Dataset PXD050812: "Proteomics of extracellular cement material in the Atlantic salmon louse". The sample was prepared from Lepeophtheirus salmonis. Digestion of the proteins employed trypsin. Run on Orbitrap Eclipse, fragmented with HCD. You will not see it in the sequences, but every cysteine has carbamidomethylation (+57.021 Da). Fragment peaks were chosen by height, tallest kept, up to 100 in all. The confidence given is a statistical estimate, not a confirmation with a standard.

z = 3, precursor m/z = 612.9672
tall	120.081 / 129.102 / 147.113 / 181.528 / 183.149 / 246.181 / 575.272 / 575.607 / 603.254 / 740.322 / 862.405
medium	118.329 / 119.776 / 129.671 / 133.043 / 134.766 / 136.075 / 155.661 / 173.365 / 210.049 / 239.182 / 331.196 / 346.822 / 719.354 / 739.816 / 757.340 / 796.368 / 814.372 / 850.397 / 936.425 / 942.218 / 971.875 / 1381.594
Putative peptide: LPLNIECFMDDKDVK (good)
Formula: C80H129N19O26S2 | Mass error: +0.0 ppm | Backbone bonds with an ion: 6 of 14 | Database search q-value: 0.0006 | Observed mass: 1835.880 Da | Residues whose order the peaks leave open: P2-L3, N4-F8, D10-D13
Assigned peaks:
F immonium 120.08
y1-H2O 129.10
C(cam) immonium 133.04
y1 147.11
a2 183.15
y2 246.18
y14^3 575.27
y14^3 M+1 575.61
y6 719.35
y12^2 757.34
b13^2 796.37
y7 850.40
y14^2 862.41